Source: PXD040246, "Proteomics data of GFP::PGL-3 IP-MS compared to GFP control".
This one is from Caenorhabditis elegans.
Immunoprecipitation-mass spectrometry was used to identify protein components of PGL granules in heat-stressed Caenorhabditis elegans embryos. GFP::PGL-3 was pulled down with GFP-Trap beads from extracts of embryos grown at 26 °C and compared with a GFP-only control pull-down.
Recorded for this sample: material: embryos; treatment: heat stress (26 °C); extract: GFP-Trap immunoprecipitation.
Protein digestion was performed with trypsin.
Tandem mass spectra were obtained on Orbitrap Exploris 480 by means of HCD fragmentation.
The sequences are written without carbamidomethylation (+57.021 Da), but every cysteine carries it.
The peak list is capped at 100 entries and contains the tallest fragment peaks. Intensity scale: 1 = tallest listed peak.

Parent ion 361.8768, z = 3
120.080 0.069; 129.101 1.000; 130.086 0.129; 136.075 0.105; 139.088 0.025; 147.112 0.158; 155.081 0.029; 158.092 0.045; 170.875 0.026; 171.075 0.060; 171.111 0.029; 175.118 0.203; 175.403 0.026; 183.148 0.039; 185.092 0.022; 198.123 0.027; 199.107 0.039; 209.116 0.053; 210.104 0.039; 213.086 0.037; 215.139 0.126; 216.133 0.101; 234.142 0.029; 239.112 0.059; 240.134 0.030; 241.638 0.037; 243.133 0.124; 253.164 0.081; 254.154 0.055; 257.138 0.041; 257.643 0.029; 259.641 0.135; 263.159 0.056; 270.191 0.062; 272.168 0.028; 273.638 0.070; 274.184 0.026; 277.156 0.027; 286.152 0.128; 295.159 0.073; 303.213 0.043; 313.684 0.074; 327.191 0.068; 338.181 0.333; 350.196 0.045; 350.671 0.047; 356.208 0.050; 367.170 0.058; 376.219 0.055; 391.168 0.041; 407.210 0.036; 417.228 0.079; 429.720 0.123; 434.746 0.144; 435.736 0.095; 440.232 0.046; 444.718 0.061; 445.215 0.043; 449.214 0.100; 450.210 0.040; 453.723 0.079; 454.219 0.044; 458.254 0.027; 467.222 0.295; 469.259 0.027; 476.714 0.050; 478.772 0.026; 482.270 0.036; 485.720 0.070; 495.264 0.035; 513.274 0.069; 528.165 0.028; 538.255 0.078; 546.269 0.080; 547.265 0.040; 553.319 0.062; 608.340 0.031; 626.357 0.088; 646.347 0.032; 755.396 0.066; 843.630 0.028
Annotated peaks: 147.11 y1, 376.22 y3, 513.27 y4, 257.14 y4(2+), 626.36 y5, 313.68 y5(2+), 755.40 y6, 434.75 y7(2+), 216.13 b2, 458.25 b4, 469.26 b8(2+), 129.10 y1-18, 130.09 y1-17, 495.26 y4-18, 608.34 y5-18, 198.12 b2-18, 199.11 b2-17, 356.21 prec-17(3+)
Candidates:
1. SKLELHTQK (99%)
Intensity explained: 34%
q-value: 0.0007
Protein: Structural maintenance of chromosomes protein 3 (smc-3, B2FDA8)
Residues: 679-687
Protein's organism: Caenorhabditis elegans
Order not shown by the fragments: S1-K2, T7-Q8